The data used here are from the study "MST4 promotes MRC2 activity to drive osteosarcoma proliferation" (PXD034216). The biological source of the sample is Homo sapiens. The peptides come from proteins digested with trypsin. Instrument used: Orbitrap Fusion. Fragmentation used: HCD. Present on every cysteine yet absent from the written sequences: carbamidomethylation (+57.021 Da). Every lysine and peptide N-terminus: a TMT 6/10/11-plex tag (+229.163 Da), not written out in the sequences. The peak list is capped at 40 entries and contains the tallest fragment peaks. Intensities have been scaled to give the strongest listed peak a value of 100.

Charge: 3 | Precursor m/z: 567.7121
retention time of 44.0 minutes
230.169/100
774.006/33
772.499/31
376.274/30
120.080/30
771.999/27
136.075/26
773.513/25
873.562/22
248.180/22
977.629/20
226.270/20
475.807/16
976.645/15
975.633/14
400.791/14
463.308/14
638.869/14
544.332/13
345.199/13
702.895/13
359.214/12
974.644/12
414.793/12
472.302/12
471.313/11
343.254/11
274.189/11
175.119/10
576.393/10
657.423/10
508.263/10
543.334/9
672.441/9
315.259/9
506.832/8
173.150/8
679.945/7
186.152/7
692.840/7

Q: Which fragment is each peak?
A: 376.274 -> y1 +K | 463.308 -> y2 +S | 576.393 -> y3 +L | 873.562 -> y6 +PSL | 679.945 -> y8++ +QK | 343.254 -> b1 +L | 471.313 -> b2 +Q | 414.793 -> b3++ +K | 506.832 -> b5++ +PS | 315.259 -> a1 | 230.169 -> tag ion

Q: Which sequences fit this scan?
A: LQKPSLLSK, 99%

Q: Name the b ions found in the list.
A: b1, b2, b3 and b5.

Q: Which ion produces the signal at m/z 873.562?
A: The ion y6 gives the peak at m/z 873.562; it corresponds to the last 6 residues (PSLLSK), charge 1+.

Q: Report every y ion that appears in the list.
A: y1, y2, y3, y6 and y8.

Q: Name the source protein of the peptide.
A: Serine/threonine-protein kinase SIK2 (SIK2, Q9H0K1), residues 684 to 692.